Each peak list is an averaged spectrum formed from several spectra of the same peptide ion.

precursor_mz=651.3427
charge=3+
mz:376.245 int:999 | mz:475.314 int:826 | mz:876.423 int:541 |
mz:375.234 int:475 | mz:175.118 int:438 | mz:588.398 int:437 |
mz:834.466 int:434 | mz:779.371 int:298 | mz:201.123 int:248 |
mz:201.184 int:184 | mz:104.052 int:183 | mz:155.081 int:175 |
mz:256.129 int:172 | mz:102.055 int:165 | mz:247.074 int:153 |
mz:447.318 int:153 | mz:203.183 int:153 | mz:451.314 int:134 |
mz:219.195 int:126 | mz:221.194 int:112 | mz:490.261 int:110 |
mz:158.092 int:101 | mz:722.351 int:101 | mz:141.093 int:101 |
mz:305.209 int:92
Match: [iTRAQ8plex]-AVLMDLEPGTMDSIR (low); else [iTRAQ8plex]-AVLMDLEPGTMDSLR (low)
Fragment assignments for the first candidate:
102.055	imm. E
104.052	imm. M
155.081	internal PG
158.092	y(1)-NH3
175.118	y(1)
201.123	internal SI
247.074	internal MD
256.129	internal PGT
305.209	cleaved tag
375.234	y(3)
376.245	b(1)
447.318	a(2)
475.314	b(2)
490.261	y(4)
588.398	b(3)
722.351	y(6)
779.371	y(7)
834.466	b(5)
876.423	y(8)

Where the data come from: Source species: Arabidopsis thaliana. Ions fragmented via HCD.